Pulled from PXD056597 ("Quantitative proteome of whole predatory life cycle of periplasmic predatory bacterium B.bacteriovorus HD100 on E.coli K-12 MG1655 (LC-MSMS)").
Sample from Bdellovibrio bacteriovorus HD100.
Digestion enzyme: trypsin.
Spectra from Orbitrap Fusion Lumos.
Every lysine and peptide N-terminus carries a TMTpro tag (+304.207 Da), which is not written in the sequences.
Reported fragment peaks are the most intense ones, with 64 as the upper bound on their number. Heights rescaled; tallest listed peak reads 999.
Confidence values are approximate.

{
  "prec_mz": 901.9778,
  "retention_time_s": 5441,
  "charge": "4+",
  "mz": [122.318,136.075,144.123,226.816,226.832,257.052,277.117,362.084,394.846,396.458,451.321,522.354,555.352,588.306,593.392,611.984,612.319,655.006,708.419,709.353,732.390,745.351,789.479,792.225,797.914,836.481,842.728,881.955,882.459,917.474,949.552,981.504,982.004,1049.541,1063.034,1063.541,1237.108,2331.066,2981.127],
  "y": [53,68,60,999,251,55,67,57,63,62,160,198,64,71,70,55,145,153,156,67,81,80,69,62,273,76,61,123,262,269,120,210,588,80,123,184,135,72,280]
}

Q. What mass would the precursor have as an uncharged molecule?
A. Taking the proton mass 1.00728 off the m/z and then multiplying by 4 gives 3603.882 Da.

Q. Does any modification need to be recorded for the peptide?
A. Modifications to report: none.

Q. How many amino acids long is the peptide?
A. 27 amino acid residues.

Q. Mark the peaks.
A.
  451.321 y1
  522.354 y2
  593.392 y3
  708.419 y4
  836.481 y5
  949.552 y6
  555.352 b2
  732.390 b10++
  797.914 b11++
  881.955 b13++
  588.306 b13+++
  917.474 b14++
  611.984 b14+++
  981.504 b15++
  1063.034 b16++
  136.075 imm Y
  1063.541 b16++ isotope

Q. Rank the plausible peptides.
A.
- HLPLDFHPMAMPAAQYFEAIALQDAAK	0.99

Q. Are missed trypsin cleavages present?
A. Count: 0.